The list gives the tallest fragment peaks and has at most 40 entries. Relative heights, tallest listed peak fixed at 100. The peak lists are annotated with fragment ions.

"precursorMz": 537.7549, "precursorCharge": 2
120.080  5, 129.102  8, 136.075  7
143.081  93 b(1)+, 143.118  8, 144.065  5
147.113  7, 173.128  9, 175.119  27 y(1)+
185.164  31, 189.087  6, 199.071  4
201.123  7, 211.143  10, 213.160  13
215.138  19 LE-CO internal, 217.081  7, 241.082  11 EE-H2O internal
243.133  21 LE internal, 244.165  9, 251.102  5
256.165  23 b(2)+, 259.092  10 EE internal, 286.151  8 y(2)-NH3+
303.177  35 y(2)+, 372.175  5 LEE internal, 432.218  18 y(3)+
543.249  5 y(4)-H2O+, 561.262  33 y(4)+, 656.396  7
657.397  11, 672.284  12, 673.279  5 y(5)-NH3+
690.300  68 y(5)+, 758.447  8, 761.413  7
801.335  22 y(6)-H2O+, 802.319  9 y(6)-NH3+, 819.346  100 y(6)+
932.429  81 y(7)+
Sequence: [Carbamyl]-VLEEEEQR [strong]
Mods: carbamylation on the N-terminus
Molecular formula: C43H71N13O19
Monoisotopic mass: 1073.4989 Da
Precursor mass error: -3.4 ppm
Explained intensity: 76%
Backbone bonds with an ion: 7 of 7
Source protein: Caldesmon (CALD1, Q05682)
Location: 578-585
Species: Homo sapiens
Observed mass: 1073.495 Da

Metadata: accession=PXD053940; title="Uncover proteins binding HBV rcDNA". Species sampled: Homo sapiens. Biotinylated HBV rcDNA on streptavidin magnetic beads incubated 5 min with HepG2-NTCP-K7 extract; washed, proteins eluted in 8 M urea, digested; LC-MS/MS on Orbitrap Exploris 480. Recorded for this sample: strain: HepG2-NTCP-K7; material: cell extract; time: 5 min; extract: streptavidin bead pull-down, urea elution. Enzyme: trypsin. Fragmentation by HCD; spectra measured on Orbitrap Exploris 480.